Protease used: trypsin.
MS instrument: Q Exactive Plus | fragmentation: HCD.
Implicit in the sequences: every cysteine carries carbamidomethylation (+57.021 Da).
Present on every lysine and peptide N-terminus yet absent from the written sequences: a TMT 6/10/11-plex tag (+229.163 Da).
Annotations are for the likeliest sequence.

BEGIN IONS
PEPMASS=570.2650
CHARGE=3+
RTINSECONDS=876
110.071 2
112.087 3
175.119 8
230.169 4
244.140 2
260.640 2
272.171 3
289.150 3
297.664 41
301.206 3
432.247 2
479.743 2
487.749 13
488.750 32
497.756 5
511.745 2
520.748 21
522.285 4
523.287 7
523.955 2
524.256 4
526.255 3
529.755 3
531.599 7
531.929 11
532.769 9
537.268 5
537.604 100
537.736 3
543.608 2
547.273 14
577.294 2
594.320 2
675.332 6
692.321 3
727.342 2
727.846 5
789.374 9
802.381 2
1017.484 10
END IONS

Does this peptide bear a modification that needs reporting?
Affirmative: phosphorylation on S11.

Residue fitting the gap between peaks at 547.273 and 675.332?
Between the peaks lies a gap of 128.059, matching glutamine (Q), for which the residue mass is 128.059.

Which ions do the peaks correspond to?
| m/z | ion |
|---|---|
| 175.119 | y1 |
| 301.206 | b1 |
| 432.247 | b2 |
| 547.273 | b3 |
| 675.332 | b4 |
| 789.374 | b5 |
| 1017.484 | b7 |
| 244.140 | y2-H3PO4 |
| 594.320 | y5-H3PO4 |
| 297.664 | y5-H3PO4 2+ |
| 532.769 | y9-H3PO4 2+ |
| 537.604 | p-H3PO4 3+ |
| 110.071 | H immonium |
| 112.087 | R-NH3 immonium |
| 230.169 | whole tag |

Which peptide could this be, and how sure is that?
AMDQNIDGHRS[+79.9663]R
Certainty: very high

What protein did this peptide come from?
Coiled-coil domain-containing protein 50 isoform 1 (ccdc50a, A0AB13A9X1), residues 327 to 338.

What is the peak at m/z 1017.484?
m/z 1017.484 is identified as b7, representing the first 7 residues (AMDQNID), charge 1+.

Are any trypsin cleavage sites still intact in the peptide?
1 missed: after R10.